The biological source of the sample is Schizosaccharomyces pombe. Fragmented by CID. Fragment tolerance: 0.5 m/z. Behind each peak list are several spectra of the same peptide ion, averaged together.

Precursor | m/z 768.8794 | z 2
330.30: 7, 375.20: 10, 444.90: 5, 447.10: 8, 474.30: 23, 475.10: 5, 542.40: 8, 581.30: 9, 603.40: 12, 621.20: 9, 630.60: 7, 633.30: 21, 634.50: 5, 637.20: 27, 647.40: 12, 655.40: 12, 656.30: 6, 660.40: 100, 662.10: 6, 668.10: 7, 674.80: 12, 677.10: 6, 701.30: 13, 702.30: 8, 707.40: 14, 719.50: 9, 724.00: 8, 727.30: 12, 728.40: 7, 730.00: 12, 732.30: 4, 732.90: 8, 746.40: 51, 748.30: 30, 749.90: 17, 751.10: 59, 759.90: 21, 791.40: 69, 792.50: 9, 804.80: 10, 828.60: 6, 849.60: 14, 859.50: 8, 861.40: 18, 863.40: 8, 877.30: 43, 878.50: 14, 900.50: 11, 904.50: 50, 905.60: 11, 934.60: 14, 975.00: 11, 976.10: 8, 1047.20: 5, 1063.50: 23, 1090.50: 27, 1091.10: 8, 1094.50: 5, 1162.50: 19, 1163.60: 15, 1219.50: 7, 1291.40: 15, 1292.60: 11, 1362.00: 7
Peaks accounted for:
375.20 y3 +EAR
474.30 y4 +V
603.40 y5 +E
660.40 y6 +G
791.40 y7 +M
904.50 y8 +I
1090.50 y9 +W
1219.50 y10 +E
719.50 y12²⁺ +AF
447.10 b4
633.30 b5 +W
746.40 b6 +I
877.30 b7 +M
934.60 b8 +G
1063.50 b9 +E
1162.50 b10 +V
859.50 b7-H2O
759.90 parent-H2O²⁺
475.10 y4 iso1
792.50 y7 iso1
905.60 y8 iso1
1163.60 b10 iso1
Assignment: VAFEWIMGEVEAR (0.99)
PTMs: none
Explained intensity: 54%
Order taken from the database: A2-F3, E11-R13